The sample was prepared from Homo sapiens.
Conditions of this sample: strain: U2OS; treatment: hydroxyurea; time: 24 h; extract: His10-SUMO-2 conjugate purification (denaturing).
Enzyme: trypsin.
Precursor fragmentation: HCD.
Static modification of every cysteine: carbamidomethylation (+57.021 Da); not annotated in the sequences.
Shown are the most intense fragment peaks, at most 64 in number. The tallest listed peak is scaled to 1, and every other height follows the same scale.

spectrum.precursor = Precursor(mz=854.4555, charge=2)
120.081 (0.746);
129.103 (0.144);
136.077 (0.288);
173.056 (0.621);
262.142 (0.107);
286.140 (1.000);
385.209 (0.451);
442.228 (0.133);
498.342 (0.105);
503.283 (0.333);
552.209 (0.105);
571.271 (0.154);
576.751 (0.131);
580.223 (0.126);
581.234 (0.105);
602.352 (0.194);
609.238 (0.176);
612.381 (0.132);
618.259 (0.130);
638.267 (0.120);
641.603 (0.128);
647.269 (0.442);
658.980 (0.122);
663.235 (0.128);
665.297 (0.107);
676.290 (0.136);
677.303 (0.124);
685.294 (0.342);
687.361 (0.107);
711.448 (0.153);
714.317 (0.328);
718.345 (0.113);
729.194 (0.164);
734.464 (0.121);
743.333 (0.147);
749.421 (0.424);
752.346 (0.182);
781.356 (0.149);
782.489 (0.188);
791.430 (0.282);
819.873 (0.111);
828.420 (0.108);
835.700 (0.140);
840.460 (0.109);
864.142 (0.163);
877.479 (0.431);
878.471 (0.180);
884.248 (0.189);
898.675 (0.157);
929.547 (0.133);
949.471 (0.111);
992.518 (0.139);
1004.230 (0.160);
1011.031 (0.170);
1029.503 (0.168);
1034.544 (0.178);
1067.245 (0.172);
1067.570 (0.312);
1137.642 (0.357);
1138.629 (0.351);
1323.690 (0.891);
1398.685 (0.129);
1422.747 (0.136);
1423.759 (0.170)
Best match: [Carbamyl]-ELVGEFLQFVQLDK
Estimated confidence: firm
Modifications: carbamylation on the N-terminus
Theoretical neutral mass: 1706.8879 Da
Precursor mass error: +5.0 ppm
Cleavages seen: 11 of 13
Protein match: Condensin-2 complex subunit G2 (NCAPG2, Q86XI2)
Residues: 14-27
Order not shown by the fragments: Q11-L12, D13-K14
Peak identities:
m/z 120.08: immonium F
m/z 129.10: y1-H2O
m/z 173.06: b1
m/z 262.14: y2
m/z 286.14: b2
m/z 385.21: b3
m/z 442.23: b4
m/z 503.28: y4
m/z 571.27: b5
m/z 602.35: y5
m/z 718.35: b6
m/z 749.42: y6
m/z 877.48: y7
m/z 1137.64: y9
m/z 1323.69: y11
m/z 1422.75: y12
m/z 1423.76: y12 13C